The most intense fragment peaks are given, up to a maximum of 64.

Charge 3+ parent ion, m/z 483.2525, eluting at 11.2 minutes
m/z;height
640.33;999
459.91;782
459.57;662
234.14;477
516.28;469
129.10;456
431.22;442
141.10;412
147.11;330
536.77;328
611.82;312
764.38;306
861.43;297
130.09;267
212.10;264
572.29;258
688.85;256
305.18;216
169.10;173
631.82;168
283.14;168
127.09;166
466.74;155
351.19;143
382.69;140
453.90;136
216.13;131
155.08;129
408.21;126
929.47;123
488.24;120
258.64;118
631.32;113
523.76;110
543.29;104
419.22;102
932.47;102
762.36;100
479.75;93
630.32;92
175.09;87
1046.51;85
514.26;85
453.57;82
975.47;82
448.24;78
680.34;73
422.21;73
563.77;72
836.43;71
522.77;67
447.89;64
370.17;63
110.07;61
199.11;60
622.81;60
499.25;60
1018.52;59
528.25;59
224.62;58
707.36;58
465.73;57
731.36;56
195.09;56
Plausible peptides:
  APGHRPTTNPNASK [99%]
Mods: none; Chemical formula: C60H98N22O20; Theoretical neutral mass: 1446.7328 Da; Cleavages seen: 12 of 13; Source protein: Cysteine and glycine-rich protein 1 (CSRP1, P21291); Residues: 95-108; Protein's organism: Homo sapiens; Residues the ladder does not order: P6-T7
Fragment matches:
- H immonium, 110.07
- internal PG-CO, 127.09
- y(1)-H2O, 129.10
- y(1)-NH3, 130.09
- a(2), 141.10
- y(1), 147.11
- internal PG, 155.08
- b(2), 169.10
- internal GH, 195.09
- internal PT, 199.11
- internal NP, 212.10
- y(2)-H2O, 216.13
- y(2), 234.14
- y(5)^2, 258.64
- internal PNA, 283.14
- y(3), 305.18
- internal GHR, 351.19
- internal PNAS, 370.17
- y(11)^3, 408.21
- y(4), 419.22
- internal PGHR, 448.24
- y(13)^3, 459.57
- y(13)^3 13C, 459.91
- b(9)^2, 466.74
- y(5)-NH3, 499.25
- y(5), 516.28
- y(10)^2, 543.29
- b(11)-NH3^2, 563.77
- b(11)^2, 572.29
- y(11)^2, 611.82
- y(6), 630.32
- y(12)-H2O^2, 631.32
- y(12)-NH3^2, 631.82
- y(12)^2, 640.33
- y(13)-NH3^2, 680.34
- y(13)^2, 688.85
- y(7), 731.36
- y(9), 929.47
- b(9), 932.47

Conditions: Sample origin: Homo sapiens. Conditions of this sample: clinical group: histologically normal; time: adult; material: prostate; extract: basic reversed-phase peptide fractionation; method: basic reversed-phase fractionation, LTQ Orbitrap Elite; fraction: 11. Fragmentation mode: HCD.